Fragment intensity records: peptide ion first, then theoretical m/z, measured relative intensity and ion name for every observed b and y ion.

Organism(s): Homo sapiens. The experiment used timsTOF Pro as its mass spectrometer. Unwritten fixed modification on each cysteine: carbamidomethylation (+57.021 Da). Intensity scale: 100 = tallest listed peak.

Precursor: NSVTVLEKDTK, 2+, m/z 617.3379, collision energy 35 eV
pico m/z 491.282, int. 78 (y4)
pico m/z 620.325, int. 54 (y5)
pico m/z 733.409, int. 46 (y6)
pico m/z 832.477, int. 60 (y7)
pico m/z 933.525, int. 100 (y8)
pico m/z 1032.594, int. 46 (y9)

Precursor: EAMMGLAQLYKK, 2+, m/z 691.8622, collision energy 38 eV
pico m/z 332.127, int. 77 (b3)
pico m/z 438.271, int. 100 (y3)
pico m/z 551.355, int. 93 (y4)
pico m/z 633.273, int. 45 (b6)
pico m/z 679.414, int. 52 (y5)
pico m/z 750.451, int. 67 (y6)
pico m/z 863.535, int. 64 (y7)
pico m/z 920.556, int. 63 (y8)
pico m/z 1051.597, int. 66 (y9)

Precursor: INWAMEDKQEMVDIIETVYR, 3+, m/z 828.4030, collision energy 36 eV
pico m/z 338.182, int. 52 (y2)
pico m/z 414.214, int. 74 (b3)
pico m/z 437.251, int. 5 (y3)
pico m/z 485.251, int. 55 (b4)
pico m/z 538.298, int. 60 (y4)
pico m/z 554.306, int. 56 (y9++)
pico m/z 667.341, int. 100 (y5)
pico m/z 688.802, int. 48 (b11++)
pico m/z 745.334, int. 21 (b6)
pico m/z 748.377, int. 39 (y12++)
pico m/z 780.425, int. 56 (y6)
pico m/z 795.850, int. 68 (b13++)
pico m/z 893.509, int. 40 (y7)
pico m/z 934.459, int. 33 (y15++)
pico m/z 988.456, int. 62 (b8)
pico m/z 999.979, int. 32 (y16++)
pico m/z 1008.536, int. 34 (y8)
pico m/z 1035.498, int. 96 (y17++)
pico m/z 1107.604, int. 36 (y9)
pico m/z 1116.514, int. 27 (b9)
pico m/z 1128.537, int. 55 (y18++)
pico m/z 1185.559, int. 72 (y19++)
pico m/z 1238.645, int. 53 (y10)
pico m/z 1245.557, int. 26 (b10)
pico m/z 1367.688, int. 47 (y11)
pico m/z 1376.597, int. 34 (b11)

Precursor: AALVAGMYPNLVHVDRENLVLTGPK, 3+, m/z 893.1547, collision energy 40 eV
pico m/z 244.166, int. 68 (y2)
pico m/z 301.187, int. 82 (y3)
pico m/z 355.234, int. 80 (b4)
pico m/z 483.293, int. 66 (b6)
pico m/z 614.333, int. 56 (b7)
pico m/z 739.410, int. 72 (y13++)
pico m/z 788.944, int. 92 (y14++)
pico m/z 902.507, int. 86 (y16++)
pico m/z 951.034, int. 100 (y17++)
pico m/z 1032.538, int. 76 (b19++)
pico m/z 1098.086, int. 70 (y19++)
pico m/z 1126.596, int. 72 (y20++)
pico m/z 1162.115, int. 51 (y21++)

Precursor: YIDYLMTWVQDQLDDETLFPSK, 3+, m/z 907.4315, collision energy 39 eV
pico m/z 277.155, int. 21 (b2)
pico m/z 331.198, int. 73 (y3)
pico m/z 392.182, int. 54 (b3)
pico m/z 478.266, int. 81 (y4)
pico m/z 555.245, int. 90 (b4)
pico m/z 591.350, int. 84 (y5)
pico m/z 668.329, int. 43 (b5)
pico m/z 692.398, int. 70 (y6)
pico m/z 768.365, int. 64 (y13++)
pico m/z 799.370, int. 41 (b6)
pico m/z 821.440, int. 52 (y7)
pico m/z 900.417, int. 65 (b7)
pico m/z 936.467, int. 58 (y8)
pico m/z 1051.494, int. 100 (y9)
pico m/z 1086.496, int. 73 (b8)
pico m/z 1164.578, int. 48 (y10)
pico m/z 1407.664, int. 39 (y12)

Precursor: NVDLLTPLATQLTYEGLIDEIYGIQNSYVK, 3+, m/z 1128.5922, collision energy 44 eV
pico m/z 536.277, int. 86 (y9++)
pico m/z 555.314, int. 75 (b5)
pico m/z 610.320, int. 25 (y5)
pico m/z 656.361, int. 71 (b6)
pico m/z 738.378, int. 62 (y6)
pico m/z 851.462, int. 70 (y7)
pico m/z 908.484, int. 38 (y8)
pico m/z 1071.547, int. 100 (y9)

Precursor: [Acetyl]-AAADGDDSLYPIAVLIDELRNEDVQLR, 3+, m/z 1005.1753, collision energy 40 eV
pico m/z 256.129, int. 55 (b3)
pico m/z 371.156, int. 35 (b4)
pico m/z 428.178, int. 58 (b5)
pico m/z 515.330, int. 54 (y4)
pico m/z 543.205, int. 73 (b6)
pico m/z 636.339, int. 58 (y10++)
pico m/z 658.232, int. 19 (b7)
pico m/z 693.852, int. 58 (y11++)
pico m/z 745.263, int. 45 (b8)
pico m/z 750.394, int. 53 (y12++)
pico m/z 806.936, int. 61 (y13++)
pico m/z 856.471, int. 38 (y14++)
pico m/z 858.348, int. 31 (b9)
pico m/z 997.057, int. 100 (y17++)
pico m/z 1021.411, int. 53 (b10)
pico m/z 1078.589, int. 52 (y18++)
pico m/z 1135.131, int. 49 (y19++)
pico m/z 1178.647, int. 19 (y20++)
pico m/z 1236.161, int. 45 (y21++)
pico m/z 1293.674, int. 58 (y22++)
pico m/z 1322.185, int. 65 (y23++)
pico m/z 1363.661, int. 47 (b25++)
pico m/z 1379.698, int. 35 (y24++)

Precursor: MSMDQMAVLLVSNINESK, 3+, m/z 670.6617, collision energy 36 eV
pico m/z 477.230, int. 73 (y4)
pico m/z 593.206, int. 56 (b5)
pico m/z 704.357, int. 77 (y6)
pico m/z 724.246, int. 57 (b6)
pico m/z 791.389, int. 81 (y7)
pico m/z 795.283, int. 55 (b7)
pico m/z 890.458, int. 100 (y8)
pico m/z 894.352, int. 24 (b8)
pico m/z 1003.542, int. 51 (y9)
pico m/z 1007.436, int. 35 (b9)
pico m/z 1286.731, int. 67 (y12)

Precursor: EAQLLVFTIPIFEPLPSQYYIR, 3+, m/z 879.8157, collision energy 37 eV
pico m/z 329.146, int. 54 (b3)
pico m/z 442.230, int. 52 (b4)
pico m/z 451.266, int. 26 (y3)
pico m/z 463.740, int. 64 (y7++)
pico m/z 555.314, int. 72 (b5)
pico m/z 568.809, int. 67 (y9++)
pico m/z 614.330, int. 17 (y4)
pico m/z 654.382, int. 33 (b6)
pico m/z 706.864, int. 83 (y11++)
pico m/z 742.388, int. 42 (y5)
pico m/z 763.406, int. 38 (y12++)
pico m/z 801.451, int. 42 (b7)
pico m/z 811.932, int. 68 (y13++)
pico m/z 829.420, int. 54 (y6)
pico m/z 868.475, int. 100 (y14++)
pico m/z 902.498, int. 14 (b8)
pico m/z 926.473, int. 63 (y7)
pico m/z 992.533, int. 44 (y16++)
pico m/z 1015.582, int. 32 (b9)
pico m/z 1039.557, int. 29 (y8)
pico m/z 1136.610, int. 25 (y9)
pico m/z 1265.652, int. 29 (y10)
pico m/z 1412.721, int. 28 (y11)
pico m/z 1622.858, int. 14 (y13)

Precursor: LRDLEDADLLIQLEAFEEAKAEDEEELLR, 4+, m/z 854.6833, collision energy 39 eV
pico m/z 521.264, int. 80 (b9++)
pico m/z 577.806, int. 43 (b10++)
pico m/z 616.312, int. 100 (y10++)
pico m/z 627.346, int. 81 (b5)
pico m/z 634.348, int. 59 (b11++)
pico m/z 659.372, int. 31 (y5)
pico m/z 698.378, int. 51 (b12++)
pico m/z 716.352, int. 43 (y12++)
pico m/z 742.373, int. 27 (b6)
pico m/z 754.920, int. 46 (b13++)
pico m/z 780.873, int. 52 (y13++)
pico m/z 788.415, int. 28 (y6)
pico m/z 813.410, int. 52 (b7)
pico m/z 854.407, int. 60 (y14++)
pico m/z 889.926, int. 59 (y15++)
pico m/z 903.442, int. 16 (y7)
pico m/z 928.437, int. 60 (b8)
pico m/z 928.494, int. 30 (b16++)
pico m/z 954.447, int. 53 (y16++)
pico m/z 1010.989, int. 78 (y17++)
pico m/z 1032.484, int. 25 (y8)
pico m/z 1041.521, int. 51 (b9)
pico m/z 1075.018, int. 56 (y18++)
pico m/z 1103.521, int. 27 (y9)
pico m/z 1131.560, int. 58 (y19++)
pico m/z 1154.605, int. 46 (b10)
pico m/z 1231.616, int. 36 (y10)
pico m/z 1267.689, int. 27 (b11)
pico m/z 1302.654, int. 8 (y11)